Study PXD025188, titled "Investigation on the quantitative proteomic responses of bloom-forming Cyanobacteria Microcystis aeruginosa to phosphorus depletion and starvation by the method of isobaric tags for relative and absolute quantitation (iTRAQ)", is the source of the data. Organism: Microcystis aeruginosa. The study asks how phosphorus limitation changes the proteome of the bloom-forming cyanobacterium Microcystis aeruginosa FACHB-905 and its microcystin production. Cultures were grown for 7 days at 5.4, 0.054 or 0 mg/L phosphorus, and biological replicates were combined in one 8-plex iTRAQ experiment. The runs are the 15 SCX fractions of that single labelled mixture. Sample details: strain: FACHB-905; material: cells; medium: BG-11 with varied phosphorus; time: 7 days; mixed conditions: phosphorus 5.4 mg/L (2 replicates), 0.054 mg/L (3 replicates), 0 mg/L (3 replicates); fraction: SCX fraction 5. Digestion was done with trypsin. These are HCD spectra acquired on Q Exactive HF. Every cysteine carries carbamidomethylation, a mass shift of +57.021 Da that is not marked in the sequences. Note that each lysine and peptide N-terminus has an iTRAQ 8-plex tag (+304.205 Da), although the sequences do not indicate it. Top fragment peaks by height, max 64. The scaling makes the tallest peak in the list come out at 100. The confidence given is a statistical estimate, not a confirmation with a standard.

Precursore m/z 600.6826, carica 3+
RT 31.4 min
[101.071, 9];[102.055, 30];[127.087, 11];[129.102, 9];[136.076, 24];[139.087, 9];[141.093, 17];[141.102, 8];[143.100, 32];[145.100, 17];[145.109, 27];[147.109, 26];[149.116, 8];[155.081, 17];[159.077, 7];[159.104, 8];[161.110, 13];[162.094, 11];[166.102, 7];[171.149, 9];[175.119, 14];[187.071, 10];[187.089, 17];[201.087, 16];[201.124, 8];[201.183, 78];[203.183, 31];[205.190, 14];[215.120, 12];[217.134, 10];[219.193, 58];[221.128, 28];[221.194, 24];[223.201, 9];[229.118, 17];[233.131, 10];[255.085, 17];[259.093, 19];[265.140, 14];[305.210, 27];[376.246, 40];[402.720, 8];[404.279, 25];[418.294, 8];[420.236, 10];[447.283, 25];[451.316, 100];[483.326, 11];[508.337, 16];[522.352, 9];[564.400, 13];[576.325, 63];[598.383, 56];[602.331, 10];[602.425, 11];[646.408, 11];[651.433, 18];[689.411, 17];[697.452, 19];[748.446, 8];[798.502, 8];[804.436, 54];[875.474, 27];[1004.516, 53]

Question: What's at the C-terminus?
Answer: That is lysine (K).

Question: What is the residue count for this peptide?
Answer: 11 amino acid residues.

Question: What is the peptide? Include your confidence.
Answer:
- AAEIDAEVVFK | almost certain

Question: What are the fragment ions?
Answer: [(102.06, "immonium E"), (305.21, "tag ion"), (376.25, "b1"), (447.28, "b2"), (451.32, "y1"), (576.33, "b3"), (598.38, "y2"), (689.41, "b4"), (697.45, "y3"), (804.44, "b5"), (875.47, "b6"), (1004.52, "b7")]